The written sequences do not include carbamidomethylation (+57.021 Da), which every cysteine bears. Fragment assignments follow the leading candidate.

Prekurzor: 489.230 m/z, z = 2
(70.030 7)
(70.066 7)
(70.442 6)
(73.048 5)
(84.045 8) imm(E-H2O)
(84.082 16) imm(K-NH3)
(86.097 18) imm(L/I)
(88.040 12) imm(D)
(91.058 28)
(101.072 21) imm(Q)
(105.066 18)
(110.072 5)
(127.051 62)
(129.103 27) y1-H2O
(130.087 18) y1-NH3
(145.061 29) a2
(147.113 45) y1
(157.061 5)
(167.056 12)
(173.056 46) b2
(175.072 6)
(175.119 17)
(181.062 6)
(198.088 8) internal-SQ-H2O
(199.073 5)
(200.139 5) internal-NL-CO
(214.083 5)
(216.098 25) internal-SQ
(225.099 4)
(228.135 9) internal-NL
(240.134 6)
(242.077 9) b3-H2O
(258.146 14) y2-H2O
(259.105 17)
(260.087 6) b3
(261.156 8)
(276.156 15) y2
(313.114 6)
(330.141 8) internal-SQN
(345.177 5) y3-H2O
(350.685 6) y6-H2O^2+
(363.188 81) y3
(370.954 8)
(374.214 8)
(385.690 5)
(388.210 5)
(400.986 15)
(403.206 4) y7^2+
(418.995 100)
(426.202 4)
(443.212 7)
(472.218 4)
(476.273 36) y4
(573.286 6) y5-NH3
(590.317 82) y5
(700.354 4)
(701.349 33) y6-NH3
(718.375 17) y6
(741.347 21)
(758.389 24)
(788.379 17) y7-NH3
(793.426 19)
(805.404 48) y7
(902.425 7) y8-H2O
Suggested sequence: GDSQNLSEK - secure
Modified residues: none
Formula: C38H64N12O18
Share of listed intensity explained: 60%
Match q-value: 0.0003
From protein: Alanine--tRNA ligase (alaS, A0A7H8UDQ4)
Protein's organism: Enterobacter cloacae
Observed mass: 976.445 Da
Residues the ladder does not order: G1-D2

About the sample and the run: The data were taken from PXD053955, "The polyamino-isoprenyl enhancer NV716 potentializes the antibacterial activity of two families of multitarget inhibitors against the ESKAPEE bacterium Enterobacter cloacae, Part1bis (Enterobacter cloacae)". The biological source of the sample is Enterobacter cloacae. Conditions of this sample: strain: ATCC 23355; material: cell lysate; extract: streptavidin enrichment of click-labelled proteins. Enzyme used for proteolysis: trypsin. Source instrument: Q Exactive Plus. Charge deconvolution was applied to those fragments whose charge was readable.